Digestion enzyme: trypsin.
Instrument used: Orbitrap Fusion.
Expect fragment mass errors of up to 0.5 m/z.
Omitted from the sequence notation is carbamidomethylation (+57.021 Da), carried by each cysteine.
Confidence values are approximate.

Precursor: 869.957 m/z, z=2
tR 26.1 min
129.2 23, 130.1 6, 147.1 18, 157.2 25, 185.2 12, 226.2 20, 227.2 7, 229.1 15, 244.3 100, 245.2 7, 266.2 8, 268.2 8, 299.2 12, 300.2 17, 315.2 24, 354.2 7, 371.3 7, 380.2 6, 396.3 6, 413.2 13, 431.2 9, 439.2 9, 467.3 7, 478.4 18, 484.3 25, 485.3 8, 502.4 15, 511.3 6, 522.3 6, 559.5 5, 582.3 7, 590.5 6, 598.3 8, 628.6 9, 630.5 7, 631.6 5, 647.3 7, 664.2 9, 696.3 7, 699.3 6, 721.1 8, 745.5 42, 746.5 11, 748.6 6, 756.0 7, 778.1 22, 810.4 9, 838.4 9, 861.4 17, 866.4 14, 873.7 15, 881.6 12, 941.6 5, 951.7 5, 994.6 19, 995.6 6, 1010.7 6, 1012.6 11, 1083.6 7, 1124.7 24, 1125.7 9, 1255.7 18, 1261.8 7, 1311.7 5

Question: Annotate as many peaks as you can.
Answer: {"y1 +K": 147.1, "y2 +P": 244.3, "y3 +A": 315.2, "y4 +Y": 478.4, "y7 +PAV": 745.5, "y8 +K": 873.7, "y9 +H": 1010.7, "y11 +GG": 1124.7, "y12 +M": 1255.7, "y12^2+": 628.6, "y13^2+ +A": 664.2, "y14^2+ +N": 721.1, "y15^2+ +N": 778.1, "b2 +AI": 185.2, "b3 +N": 299.2, "b4 +N": 413.2, "b5 +A": 484.3, "b9": 866.4, "b10 +K": 994.6, "b13 +PAV": 1261.8, "y1-H2O": 129.2, "y2-H2O": 226.2, "y5-H2O": 559.5, "y6-H2O": 630.5, "b4-NH3": 396.3, "b5-NH3": 467.3, "b6-NH3": 598.3, "a2": 157.2, "a9": 838.4, "b5 iso1": 485.3, "y7 iso1": 746.5, "b10 iso1": 995.6, "y11 iso1": 1125.7}

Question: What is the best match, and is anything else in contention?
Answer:
- AINNAMGGHKPAVYAPK | 99%

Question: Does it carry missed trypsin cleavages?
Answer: It has none.